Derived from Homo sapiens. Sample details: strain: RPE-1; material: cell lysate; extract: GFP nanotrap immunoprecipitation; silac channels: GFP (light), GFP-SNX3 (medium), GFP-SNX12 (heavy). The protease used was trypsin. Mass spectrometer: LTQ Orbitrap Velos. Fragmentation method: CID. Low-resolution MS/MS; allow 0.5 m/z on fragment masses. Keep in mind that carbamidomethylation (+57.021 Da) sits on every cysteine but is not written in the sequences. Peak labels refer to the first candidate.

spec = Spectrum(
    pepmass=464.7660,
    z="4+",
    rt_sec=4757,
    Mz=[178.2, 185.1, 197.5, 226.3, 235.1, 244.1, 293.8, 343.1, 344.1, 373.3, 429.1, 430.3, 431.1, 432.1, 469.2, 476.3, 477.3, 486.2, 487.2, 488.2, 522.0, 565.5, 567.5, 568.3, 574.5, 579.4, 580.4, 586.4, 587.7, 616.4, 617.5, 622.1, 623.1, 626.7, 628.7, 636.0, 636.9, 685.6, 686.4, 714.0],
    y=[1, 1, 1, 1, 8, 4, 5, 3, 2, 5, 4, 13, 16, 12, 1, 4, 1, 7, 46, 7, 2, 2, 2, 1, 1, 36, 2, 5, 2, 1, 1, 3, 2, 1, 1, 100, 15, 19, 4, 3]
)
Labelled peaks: 373.3 is y3, 430.3 is y4, 487.2 is y5, 244.1 is y5^2, 586.4 is y6, 293.8 is y6^2, 579.4 is b10^2, 636.0 is b11^2, 685.6 is b12^2, 714.0 is b13^2, 488.2 is y5 M+1
Best hit: LDK(+8)SQIHDIVLVGGSTR(+10)
Match probability: 99%
Chemical formula: C67[13C]12H136N18[15N]6O26
Precursor error: +3.6 ppm
Bond coverage: 5 of 16
From protein: Heat shock cognate 71 kDa protein (HSPA8, P11142)
Residues: 326-342